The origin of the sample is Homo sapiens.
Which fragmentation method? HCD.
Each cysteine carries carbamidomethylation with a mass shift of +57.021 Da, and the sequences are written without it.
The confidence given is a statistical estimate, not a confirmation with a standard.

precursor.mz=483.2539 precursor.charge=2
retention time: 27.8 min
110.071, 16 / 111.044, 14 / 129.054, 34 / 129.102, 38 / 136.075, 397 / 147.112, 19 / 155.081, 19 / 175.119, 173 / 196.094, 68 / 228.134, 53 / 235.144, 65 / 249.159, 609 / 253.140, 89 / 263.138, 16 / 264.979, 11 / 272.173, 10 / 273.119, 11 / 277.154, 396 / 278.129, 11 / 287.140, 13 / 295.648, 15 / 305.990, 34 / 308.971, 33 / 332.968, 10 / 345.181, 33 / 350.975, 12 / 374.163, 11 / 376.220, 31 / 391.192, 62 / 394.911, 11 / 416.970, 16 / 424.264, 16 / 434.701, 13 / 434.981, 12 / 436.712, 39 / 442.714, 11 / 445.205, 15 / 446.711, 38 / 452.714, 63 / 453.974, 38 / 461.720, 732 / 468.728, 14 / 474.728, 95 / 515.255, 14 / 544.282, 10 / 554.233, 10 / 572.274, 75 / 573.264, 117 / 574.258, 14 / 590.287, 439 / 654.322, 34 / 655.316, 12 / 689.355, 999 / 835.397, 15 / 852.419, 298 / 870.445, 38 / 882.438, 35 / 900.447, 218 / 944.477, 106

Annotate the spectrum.
y6 at 689.355, a2 at 249.159, y5 at 590.287, imm(Y) at 136.075, b2 at 277.154, y7 at 852.419, y1 at 175.119, y5-17 at 573.264, y5-18 at 572.274, int YV-28 at 235.144, y3 at 391.192, int VQ at 228.134, y6^2 at 345.181, b3 at 376.220, int YV at 263.138, y4-17 at 445.205, y5^2 at 295.648, y7-17 at 835.397, y3-17 at 374.163, y2-17 at 273.119

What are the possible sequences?
#1 IYVQATDR [98%]

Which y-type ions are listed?
y1, y3, y5, y6 and y7.

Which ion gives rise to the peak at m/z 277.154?
It is b2 at m/z 277.154: the first 2 residues (IY), charge 1+.

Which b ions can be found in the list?
b2 and b3.